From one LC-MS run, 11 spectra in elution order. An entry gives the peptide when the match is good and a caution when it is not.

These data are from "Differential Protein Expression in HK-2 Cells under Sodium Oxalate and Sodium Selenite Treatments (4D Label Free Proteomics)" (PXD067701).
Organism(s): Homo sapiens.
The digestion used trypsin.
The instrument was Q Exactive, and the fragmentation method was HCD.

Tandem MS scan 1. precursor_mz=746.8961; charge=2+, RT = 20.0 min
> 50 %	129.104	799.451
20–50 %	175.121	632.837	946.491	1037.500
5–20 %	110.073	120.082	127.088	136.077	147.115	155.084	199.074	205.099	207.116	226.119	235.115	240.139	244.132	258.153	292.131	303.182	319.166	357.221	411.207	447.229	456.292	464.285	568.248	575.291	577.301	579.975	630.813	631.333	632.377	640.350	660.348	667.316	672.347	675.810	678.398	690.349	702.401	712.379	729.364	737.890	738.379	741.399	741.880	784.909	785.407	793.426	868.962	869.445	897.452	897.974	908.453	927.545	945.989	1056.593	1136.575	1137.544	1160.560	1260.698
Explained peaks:
  175.12 y1+
  908.45 y8+
  1037.50 y9+
  1136.58 y10+
  244.13 b2+
  357.22 b3+
  456.29 b4+
  226.12 b2-H2O+
  737.89 prec-H2O++
  738.38 prec-NH3++
  120.08 immonium F
Hits:
1. KDLVEGFTDAEIR (prob. 90%)

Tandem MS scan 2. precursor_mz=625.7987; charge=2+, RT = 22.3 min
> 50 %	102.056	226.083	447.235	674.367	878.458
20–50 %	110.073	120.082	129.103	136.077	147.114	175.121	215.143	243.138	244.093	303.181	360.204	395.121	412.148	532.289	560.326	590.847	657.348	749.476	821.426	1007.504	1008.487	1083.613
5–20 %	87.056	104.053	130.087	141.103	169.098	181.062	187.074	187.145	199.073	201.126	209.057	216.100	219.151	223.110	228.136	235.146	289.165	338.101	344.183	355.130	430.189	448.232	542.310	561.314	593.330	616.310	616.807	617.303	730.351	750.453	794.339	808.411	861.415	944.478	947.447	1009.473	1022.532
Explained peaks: no assignments
Hits: unknown

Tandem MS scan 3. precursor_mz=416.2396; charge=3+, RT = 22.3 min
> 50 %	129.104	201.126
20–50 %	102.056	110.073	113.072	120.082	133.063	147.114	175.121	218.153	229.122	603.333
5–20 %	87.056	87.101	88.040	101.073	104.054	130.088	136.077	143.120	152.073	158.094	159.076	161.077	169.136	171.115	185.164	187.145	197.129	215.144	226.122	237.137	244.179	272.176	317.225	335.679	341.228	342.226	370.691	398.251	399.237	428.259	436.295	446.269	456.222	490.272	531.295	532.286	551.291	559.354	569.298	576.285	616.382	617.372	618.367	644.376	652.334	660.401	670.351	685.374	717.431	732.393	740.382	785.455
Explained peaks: no assignments
Hits: no confident match

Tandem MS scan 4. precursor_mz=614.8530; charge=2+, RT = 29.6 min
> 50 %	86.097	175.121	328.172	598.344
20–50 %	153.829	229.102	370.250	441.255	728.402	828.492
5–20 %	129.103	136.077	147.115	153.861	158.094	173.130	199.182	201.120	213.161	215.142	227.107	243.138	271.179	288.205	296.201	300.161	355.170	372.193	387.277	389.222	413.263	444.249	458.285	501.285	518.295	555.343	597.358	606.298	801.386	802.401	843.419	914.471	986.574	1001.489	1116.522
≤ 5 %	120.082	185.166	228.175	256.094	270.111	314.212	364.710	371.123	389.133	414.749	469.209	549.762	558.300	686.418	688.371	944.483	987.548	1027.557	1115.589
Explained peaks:
  147.12 y1+
  828.49 y7+
  414.75 y7++
  986.57 y9+
  1115.59 y10+
  558.30 y10++
  243.14 b2+
  300.16 b3+
  129.10 y1-H2O+
  370.25 y3-H2O+
  215.14 a2+
  86.10 immonium L/I
Hits:
1. IEGTPLETIQK (prob. 35%)
2. none of these (prob. 65%)

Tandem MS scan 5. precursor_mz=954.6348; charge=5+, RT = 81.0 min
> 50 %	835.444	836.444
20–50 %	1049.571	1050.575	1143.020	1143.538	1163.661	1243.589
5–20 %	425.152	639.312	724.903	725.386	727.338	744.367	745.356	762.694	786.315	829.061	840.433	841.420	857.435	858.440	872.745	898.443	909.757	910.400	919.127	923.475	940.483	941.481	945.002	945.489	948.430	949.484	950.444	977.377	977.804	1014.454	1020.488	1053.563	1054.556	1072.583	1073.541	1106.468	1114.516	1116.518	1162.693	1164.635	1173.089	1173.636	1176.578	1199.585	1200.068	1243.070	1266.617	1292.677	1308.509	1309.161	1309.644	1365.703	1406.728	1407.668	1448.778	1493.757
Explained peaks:
  898.44 y14++
  1020.49 y16++
  1114.52 y18++
  1143.02 y19++
  1199.59 y20++
  1243.07 y21++
  829.06 y21+++
  872.75 y22+++
  425.15 b3+
Hits:
1. YTC[Carbamidomethyl]MFTYASQGGTNEQWQMSLGTSEDHQHFTC[Carbamidomethyl]TIWRPQGK (prob. 60%)
2. none of these (prob. 40%)

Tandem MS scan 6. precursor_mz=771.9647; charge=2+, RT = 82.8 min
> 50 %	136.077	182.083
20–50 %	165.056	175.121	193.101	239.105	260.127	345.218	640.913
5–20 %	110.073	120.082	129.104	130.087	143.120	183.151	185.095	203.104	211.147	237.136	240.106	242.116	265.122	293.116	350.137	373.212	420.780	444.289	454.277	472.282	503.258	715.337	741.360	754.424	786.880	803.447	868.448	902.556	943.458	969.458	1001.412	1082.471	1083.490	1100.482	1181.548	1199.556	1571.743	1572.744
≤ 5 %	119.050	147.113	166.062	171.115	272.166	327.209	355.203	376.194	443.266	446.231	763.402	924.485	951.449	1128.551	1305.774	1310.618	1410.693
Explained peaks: no assignments
Hits: no reliable match

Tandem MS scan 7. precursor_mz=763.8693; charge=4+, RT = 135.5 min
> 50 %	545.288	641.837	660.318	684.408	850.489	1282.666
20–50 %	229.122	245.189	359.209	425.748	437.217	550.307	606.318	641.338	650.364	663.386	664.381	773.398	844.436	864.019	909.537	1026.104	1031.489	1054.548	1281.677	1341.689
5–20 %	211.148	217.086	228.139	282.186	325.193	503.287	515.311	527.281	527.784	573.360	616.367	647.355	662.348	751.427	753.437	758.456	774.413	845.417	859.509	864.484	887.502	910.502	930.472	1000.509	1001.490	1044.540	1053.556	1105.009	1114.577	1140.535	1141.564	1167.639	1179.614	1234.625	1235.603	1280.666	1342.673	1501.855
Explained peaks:
  359.21 y3+
  545.29 y4+
  660.32 y5+
  773.40 y6+
  844.44 y7+
  1105.01 b20++
  1140.54 b21++
  527.28 y4-H2O+
  1031.49 y9-NH3+
  217.09 a2+
Hits:
1. DEQAQMKPIFSFAGHMGEGFALDWSPR (prob. 60%)
2. none of these (prob. 40%)

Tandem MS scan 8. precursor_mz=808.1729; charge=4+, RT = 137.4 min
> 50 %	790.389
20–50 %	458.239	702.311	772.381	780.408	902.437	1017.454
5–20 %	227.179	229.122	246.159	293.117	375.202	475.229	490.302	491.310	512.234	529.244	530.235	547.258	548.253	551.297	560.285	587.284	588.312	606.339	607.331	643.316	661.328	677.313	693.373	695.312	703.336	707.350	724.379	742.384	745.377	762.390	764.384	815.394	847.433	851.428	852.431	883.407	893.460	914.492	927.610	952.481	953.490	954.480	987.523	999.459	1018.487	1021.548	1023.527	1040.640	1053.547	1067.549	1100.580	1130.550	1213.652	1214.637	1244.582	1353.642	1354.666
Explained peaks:
  724.38 y6+
  1353.64 y12+
  1023.53 y18++
  742.38 b8+
  707.35 y6-NH3+
  560.29 y10-H2O++
Hits:
1. QAGETIAALTDITNLNHLESDGQITIFTDK (prob. 60%)
2. none of these (prob. 40%)

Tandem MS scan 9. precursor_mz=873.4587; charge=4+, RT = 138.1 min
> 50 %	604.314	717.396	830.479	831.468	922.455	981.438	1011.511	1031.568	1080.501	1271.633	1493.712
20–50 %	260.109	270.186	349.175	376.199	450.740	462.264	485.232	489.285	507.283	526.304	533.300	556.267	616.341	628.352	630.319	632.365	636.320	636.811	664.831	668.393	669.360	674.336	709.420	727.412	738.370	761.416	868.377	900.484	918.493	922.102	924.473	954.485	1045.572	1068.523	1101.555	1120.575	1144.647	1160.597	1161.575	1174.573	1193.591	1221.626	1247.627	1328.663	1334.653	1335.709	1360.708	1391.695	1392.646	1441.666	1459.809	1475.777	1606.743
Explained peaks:
  349.18 y3+
  462.26 y4+
  533.30 y5+
  632.37 y6+
  761.42 y7+
  924.47 y8+
  1011.51 y9+
  1174.57 y10+
  1271.63 y11+
  636.32 y11++
  922.10 y26+++
  270.19 b3+
  727.41 b7+
  709.42 b7-H2O+
  1101.56 b22-H2O++
Hits:
1. AVVLSWAPPVGLSC[Carbamidomethyl]GPHSGLSFPYSYEVALSDK (prob. 90%)

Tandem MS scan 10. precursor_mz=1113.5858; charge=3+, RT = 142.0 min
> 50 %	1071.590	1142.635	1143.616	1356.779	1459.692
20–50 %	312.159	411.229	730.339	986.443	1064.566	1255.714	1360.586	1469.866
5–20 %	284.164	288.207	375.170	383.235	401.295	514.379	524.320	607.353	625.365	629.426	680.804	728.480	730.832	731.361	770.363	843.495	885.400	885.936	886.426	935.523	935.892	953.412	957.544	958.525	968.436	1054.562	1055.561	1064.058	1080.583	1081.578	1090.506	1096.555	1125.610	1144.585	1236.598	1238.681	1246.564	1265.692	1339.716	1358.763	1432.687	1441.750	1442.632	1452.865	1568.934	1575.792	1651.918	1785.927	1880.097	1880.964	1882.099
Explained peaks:
  288.21 y2+
  401.30 y3+
  514.38 y4+
  728.48 y6+
  843.50 y7+
  957.54 y8+
  1071.59 y9+
  1142.64 y10+
  1255.71 y11+
  1356.78 y12+
  1469.87 y13+
  1568.93 y14+
  1880.10 y17+
  770.36 b7+
  885.40 b8+
  986.44 b9+
  1246.56 b11+
  1360.59 b12+
  680.80 b12++
  1459.69 b13+
  730.34 b13++
  1054.56 y9-NH3+
  1125.61 y10-NH3+
  1238.68 y11-NH3+
  1339.72 y12-NH3+
  968.44 b9-H2O+
  1442.63 b13-NH3+
  312.16 int(VPD)
  375.17 int(PYN)
  411.23 int(VPDV)
  625.37 int(PDVVIT)
  1055.56 y9-NH3+ 13C
Hits:
1. ATMESHLDTPYNVPDVVITIANNDVDLIIR (prob. 90%)

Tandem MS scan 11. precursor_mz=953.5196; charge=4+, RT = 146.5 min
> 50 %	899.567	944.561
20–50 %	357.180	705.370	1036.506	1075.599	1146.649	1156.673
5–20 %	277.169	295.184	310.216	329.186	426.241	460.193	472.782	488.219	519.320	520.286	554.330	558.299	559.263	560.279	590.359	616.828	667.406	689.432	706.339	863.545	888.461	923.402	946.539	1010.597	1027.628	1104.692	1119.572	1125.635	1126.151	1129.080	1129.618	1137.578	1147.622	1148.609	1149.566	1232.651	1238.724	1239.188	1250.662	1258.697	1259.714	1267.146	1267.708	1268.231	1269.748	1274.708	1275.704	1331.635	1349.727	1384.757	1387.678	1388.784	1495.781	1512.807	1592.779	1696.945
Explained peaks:
  520.29 y4+
  944.56 y8+
  472.78 y8++
  1075.60 y9+
  1146.65 y10+
  1274.71 y11+
  1696.95 y15+
  1125.64 y20++
  1238.72 y22++
  1232.65 y34+++
  357.18 b4+
  488.22 b5+
  559.26 b6+
  706.34 b7+
  1149.57 b11+
  1129.62 y10-NH3+
  1258.70 y23-NH3++
  329.19 a4+
  310.22 int(PLV)
  426.24 int(PSQL)
  667.41 int(PTLIEL)
  1275.70 y11+ 13C
Hits:
1. DAAVMAFGC[Carbamidomethyl]ILEGPEPSQLKPLVIQAMPTLIELMK (prob. 90%)